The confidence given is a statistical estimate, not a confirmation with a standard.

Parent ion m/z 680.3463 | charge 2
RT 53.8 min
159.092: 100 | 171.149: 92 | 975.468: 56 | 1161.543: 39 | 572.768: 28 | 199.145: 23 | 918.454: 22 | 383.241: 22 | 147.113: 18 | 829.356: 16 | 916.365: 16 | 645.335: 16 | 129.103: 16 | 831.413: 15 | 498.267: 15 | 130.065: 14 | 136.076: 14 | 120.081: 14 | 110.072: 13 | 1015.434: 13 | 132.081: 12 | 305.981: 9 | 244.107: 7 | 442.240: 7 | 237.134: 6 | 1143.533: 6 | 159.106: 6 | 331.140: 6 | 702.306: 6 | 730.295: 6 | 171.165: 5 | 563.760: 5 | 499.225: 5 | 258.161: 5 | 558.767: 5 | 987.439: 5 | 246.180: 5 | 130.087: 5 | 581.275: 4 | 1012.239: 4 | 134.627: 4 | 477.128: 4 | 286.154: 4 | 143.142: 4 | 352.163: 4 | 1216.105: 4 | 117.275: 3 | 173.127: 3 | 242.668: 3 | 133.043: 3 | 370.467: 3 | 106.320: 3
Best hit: VVWGSWFDHVK, probability 0.99
Modified residues: none
Molecular formula: C67H90N16O15
Calculated monoisotopic mass: 1358.6772 Da
Error: +0.7 ppm
Matched intensity: 76%
Bond coverage: 9 of 10
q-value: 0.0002
Protein match: Sulfotransferase 1C2 (SULT1C2, O00338)
Measured neutral mass: 1358.678 Da
Fragment matches:
159.092  Imm-W
171.149  a2
975.468  y8
1161.543  y9
572.768  y9-NH3²⁺
199.145  b2
918.454  y7
383.241  y3
147.113  y1
645.335  y5
129.103  y1-H2O
831.413  y6
498.267  y4
120.081  Imm-F
110.072  Imm-H
244.107  internal-WG
442.240  b4
237.134  internal-HV
1143.533  y9-H2O
331.140  internal-WGS
258.161  internal-VW-CO
246.180  y2
130.087  y1-NH3
581.275  y9²⁺
286.154  internal-VW
352.163  internal-DHV

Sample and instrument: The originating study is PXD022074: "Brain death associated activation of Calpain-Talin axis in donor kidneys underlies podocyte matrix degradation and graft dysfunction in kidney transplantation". The sample comes from Homo sapiens. Sample conditions: run type: fraction series; material: kidney cortex biopsy, pooled; fraction: gel slice 16. The peptides result from digestion with trypsin. MS/MS acquired on Q Exactive HF.